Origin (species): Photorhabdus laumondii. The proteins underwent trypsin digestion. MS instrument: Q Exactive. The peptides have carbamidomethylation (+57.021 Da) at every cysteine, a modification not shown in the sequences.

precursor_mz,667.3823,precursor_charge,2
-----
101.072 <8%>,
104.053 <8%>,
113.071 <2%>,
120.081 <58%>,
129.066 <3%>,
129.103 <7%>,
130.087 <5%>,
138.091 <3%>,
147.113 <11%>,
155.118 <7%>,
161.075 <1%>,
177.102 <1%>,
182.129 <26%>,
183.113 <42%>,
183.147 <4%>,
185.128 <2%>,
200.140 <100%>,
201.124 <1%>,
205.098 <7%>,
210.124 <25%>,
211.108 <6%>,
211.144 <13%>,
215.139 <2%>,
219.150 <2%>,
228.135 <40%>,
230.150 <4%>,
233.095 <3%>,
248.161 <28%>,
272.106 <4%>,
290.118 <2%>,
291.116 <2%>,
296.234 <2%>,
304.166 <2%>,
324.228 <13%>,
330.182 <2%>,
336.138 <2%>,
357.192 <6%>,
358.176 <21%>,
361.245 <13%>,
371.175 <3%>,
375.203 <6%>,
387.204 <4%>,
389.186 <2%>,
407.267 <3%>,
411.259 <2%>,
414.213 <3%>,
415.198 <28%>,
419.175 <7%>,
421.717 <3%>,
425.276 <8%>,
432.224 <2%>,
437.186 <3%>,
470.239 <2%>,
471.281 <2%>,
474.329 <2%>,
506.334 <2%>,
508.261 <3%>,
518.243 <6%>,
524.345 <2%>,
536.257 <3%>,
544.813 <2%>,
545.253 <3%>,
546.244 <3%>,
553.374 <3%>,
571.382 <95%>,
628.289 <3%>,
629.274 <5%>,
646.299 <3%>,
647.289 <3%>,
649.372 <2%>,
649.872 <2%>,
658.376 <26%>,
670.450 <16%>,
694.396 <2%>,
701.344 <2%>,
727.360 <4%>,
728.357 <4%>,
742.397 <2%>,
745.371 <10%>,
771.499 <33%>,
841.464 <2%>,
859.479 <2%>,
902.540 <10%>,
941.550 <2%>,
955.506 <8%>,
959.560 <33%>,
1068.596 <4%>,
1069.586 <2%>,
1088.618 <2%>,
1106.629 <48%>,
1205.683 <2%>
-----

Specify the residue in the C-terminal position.
Lysine (K)

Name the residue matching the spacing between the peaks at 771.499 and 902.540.
The residue mass of methionine (M) is 131.040, which matches the gap of 131.041.

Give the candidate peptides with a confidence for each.
QVFGMTVPLITK (prob. 0.99)

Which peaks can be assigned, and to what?
  101.07 a1
  104.05 immonium M
  120.08 immonium F
  129.10 y1-H2O
  130.09 y1-NH3
  147.11 y1
  177.10 internal-FG-CO
  183.11 internal-TV-H2O
  183.15 internal-PL-CO
  200.14 a2
  201.12 internal-TV
  205.10 internal-FG
  210.12 b2-H2O
  211.11 b2-NH3
  211.14 internal-PL
  215.14 internal-IT
  228.14 b2
  230.15 y2-H2O
  233.10 internal-MT
  248.16 y2
  272.11 internal-GMT-H2O
  290.12 internal-GMT
  304.17 internal-VFG
  324.23 internal-PLI
  336.14 internal-FGM
  357.19 b3-H2O
  358.18 b3-NH3
  361.25 y3
  375.20 b3
  389.19 internal-GMTV
  411.26 internal-TVPL
  414.21 b4-H2O
  415.20 b4-NH3
  425.28 internal-PLIT
  432.22 b4
  437.19 internal-FGMT
  471.28 y9-H2O^2+
  474.33 y4
  544.81 y10-H2O^2+
  545.25 b5-H2O
  546.24 b5-NH3
  553.37 y5-H2O
  571.38 y5
  646.30 b6-H2O
  647.29 b6-NH3
  658.38 precursor-H2O^2+
  670.45 y6
  745.37 b7-H2O
  771.50 y7
  902.54 y8
  941.55 y9-H2O
  955.51 b9-H2O
  959.56 y9
  1068.60 b10-H2O
  1069.59 b10-H2O isotope
  1088.62 y10-H2O
  1106.63 y10

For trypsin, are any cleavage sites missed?
Missed cleavages: none.

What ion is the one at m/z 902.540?
m/z: 902.540 | Ion: y8 | Description: the last 8 residues (MTVPLITK), charge 1+

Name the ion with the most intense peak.
The peak at m/z 200.140 is a2: the first 2 residues (QV), charge 1+, minus CO.

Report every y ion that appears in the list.
y1, y2, y3, y4, y5, y6, y7, y8, y9 and y10.